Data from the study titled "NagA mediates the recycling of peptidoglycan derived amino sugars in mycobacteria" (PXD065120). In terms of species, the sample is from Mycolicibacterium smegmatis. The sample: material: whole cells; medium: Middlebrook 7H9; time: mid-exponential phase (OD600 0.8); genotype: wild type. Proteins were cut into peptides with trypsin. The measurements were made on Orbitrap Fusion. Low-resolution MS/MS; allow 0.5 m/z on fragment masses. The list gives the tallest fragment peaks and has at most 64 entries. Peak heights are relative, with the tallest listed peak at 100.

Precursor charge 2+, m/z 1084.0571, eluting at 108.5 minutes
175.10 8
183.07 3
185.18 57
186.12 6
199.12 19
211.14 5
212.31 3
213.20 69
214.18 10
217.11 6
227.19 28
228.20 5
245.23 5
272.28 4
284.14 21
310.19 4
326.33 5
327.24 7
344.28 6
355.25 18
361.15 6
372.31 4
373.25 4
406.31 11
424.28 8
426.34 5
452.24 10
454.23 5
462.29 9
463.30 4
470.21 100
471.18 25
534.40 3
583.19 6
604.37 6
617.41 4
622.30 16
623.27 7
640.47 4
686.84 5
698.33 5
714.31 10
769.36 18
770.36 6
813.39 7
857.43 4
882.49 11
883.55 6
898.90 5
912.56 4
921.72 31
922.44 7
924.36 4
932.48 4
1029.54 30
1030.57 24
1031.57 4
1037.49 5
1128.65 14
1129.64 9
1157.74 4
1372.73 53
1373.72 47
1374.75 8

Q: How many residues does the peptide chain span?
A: 20 amino acid residues.

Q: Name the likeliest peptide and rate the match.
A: VIIPEGADPFVFLFSESSGR (0.99)

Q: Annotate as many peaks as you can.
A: b2 213.20; a2 185.18; y12 1372.73; y12 M+1 1373.72; y17(2+) 921.72; y9 1029.54; y9 M+1 1030.57; y7 769.36; y6 622.30; y10 1128.65; y8 882.49; y4 406.31; y10 M+1 1129.64; y1 175.10; y6 M+1 623.27; y7 M+1 770.36; y6-18 604.37; y8 M+1 883.55; y12(2+) 686.84; b3 326.33; b5-18 534.40

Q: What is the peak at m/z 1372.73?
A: The ion observed at m/z 1372.73 is y12. It represents the last 12 residues (PFVFLFSESSGR), charge 1+.

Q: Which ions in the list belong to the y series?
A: y1, y4, y6, y7, y8, y9, y10, y12 and y17.

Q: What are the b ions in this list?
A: b2 and b3.

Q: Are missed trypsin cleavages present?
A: None present.